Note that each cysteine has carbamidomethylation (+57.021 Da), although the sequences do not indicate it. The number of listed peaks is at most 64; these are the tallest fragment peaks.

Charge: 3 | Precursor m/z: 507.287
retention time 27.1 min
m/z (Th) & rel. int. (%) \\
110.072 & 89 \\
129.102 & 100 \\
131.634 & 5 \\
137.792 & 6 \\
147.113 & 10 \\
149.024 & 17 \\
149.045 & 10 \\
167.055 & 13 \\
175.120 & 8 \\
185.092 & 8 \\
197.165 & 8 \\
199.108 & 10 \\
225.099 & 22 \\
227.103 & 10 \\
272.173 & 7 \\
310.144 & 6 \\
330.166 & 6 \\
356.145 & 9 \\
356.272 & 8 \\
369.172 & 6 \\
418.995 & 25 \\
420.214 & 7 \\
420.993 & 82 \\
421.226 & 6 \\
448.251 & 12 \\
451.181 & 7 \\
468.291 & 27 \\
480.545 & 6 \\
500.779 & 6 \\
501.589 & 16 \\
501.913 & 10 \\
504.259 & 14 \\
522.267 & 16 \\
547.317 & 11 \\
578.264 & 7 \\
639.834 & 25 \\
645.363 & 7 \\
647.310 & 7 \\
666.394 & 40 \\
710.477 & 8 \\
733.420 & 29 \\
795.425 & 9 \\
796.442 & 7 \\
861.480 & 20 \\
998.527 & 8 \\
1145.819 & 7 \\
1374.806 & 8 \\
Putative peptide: KIPEEKEPTPVPR
Confidence in the match: fairly high
Alternatives: none
Elemental formula: C68H114N18O21
Cleavages seen: 6 of 12
Protein match: Titin (A0A480SN35)
Protein's organism: Sus scrofa
Neutral mass: 1518.839 Da
Order not shown by the fragments: K1-I2, P3-K6, P8-T9, P10-V11
Peak labels:
- y1+, 175.120
- y2+, 272.173
- y4+, 468.291
- y6+, 666.394
- y7+, 795.425
- y11++, 639.834
Probably co-isolated: HSPSIHQSVVSVSR (3+), giving b2+ 225.099, y4+ 448.251, b5+ 522.267, y5+ 547.317, y7+ 733.420, y8+ 861.480

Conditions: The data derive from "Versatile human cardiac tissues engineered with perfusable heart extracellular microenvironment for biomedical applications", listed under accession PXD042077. The specimen is from Sus scrofa domesticus. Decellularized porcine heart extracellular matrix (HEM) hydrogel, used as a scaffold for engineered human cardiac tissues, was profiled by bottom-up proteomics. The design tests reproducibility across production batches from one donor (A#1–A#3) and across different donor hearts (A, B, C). Conditions of this sample: material: decellularized heart extracellular matrix hydrogel. Proteolysis was carried out with trypsin. For these measurements the instrument was Q Exactive HF and fragmentation was done by HCD.